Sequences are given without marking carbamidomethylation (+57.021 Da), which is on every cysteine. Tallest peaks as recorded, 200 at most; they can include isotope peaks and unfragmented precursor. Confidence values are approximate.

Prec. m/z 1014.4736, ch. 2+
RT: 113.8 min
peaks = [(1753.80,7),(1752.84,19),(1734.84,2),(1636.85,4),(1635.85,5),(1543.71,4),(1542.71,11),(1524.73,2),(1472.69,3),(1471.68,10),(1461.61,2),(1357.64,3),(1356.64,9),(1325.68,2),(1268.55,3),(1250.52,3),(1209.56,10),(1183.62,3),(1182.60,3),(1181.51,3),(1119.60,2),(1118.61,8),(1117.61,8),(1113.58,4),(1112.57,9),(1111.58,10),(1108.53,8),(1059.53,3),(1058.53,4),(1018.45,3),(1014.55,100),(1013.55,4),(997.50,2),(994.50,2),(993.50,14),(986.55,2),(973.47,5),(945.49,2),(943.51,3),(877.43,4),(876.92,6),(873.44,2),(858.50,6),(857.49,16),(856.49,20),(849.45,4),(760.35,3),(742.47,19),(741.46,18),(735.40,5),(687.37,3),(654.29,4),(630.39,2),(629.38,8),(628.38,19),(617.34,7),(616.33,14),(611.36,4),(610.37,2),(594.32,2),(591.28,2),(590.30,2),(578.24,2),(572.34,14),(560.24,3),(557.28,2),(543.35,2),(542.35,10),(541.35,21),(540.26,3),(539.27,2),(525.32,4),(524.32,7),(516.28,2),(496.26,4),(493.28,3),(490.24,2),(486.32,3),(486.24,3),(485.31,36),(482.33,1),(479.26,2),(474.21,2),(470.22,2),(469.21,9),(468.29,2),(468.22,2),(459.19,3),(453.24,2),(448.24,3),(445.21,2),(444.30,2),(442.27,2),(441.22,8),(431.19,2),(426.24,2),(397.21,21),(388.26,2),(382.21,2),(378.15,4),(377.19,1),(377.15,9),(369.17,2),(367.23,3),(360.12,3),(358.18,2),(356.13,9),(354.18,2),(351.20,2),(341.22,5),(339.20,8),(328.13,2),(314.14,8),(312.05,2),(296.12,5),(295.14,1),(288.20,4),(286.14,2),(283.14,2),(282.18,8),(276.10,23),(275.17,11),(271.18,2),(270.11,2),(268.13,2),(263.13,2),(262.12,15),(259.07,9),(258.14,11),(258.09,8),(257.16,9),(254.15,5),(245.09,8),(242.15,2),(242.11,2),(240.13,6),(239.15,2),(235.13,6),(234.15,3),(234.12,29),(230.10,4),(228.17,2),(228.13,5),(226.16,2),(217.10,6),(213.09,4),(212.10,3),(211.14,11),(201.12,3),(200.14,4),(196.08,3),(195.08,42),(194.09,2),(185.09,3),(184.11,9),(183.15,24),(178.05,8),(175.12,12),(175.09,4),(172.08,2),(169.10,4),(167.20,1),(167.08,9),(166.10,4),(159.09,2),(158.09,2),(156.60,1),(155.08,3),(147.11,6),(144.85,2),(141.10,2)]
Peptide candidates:
- QM[Oxidation]PLADFTDGSNYSPIQK (confidence 99%)
Mods: oxidation on M2
Elemental formula: C88H134N22O31S
Theoretical neutral mass: 2026.9306 Da
Precursor mass error: +1.0 ppm
Backbone bonds with an ion: 14 of 17
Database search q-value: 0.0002
Precursor neutral mass: 2026.933 Da
Fragment ions:
- 147.11: y1
- 212.10: b2-64
- 257.16: y2-18
- 258.09: b2-18
- 258.14: y2-17
- 259.07: b2-17
- 275.17: y2
- 276.10: b2
- 282.18: int(PLA)
- 339.20: int(PIQ)
- 356.13: b3-17
- 358.18: int(M[Oxidation]PL)
- 388.26: y3
- 397.21: int(PLAD)
- 426.24: int(SPIQ)
- 468.22: b4-18
- 469.21: b4-17
- 485.31: y4
- 486.24: b4
- 486.32: y4 13C
- 493.28: b5-64
- 540.26: b5-17
- 572.34: y5
- 654.29: b6-18
- 735.40: y6
- 849.45: y7
- 876.92: y16^2
- 877.43: y16^2 13C
- 993.50: y9
- 994.50: y9 13C
- 1108.53: y10
- 1209.56: y11
- 1356.64: y12
- 1357.64: y12 13C
- 1471.68: y13
- 1472.69: y13 13C
- 1542.71: y14
- 1543.71: y14 13C
- 1734.84: y16-18
- 1752.84: y16

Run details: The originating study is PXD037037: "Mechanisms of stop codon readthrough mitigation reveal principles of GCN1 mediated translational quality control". Organisms in this study: Caenorhabditis elegans and Homo sapiens. The digestion used trypsin. Fragment spectra were generated by HCD and measured on Q Exactive HF.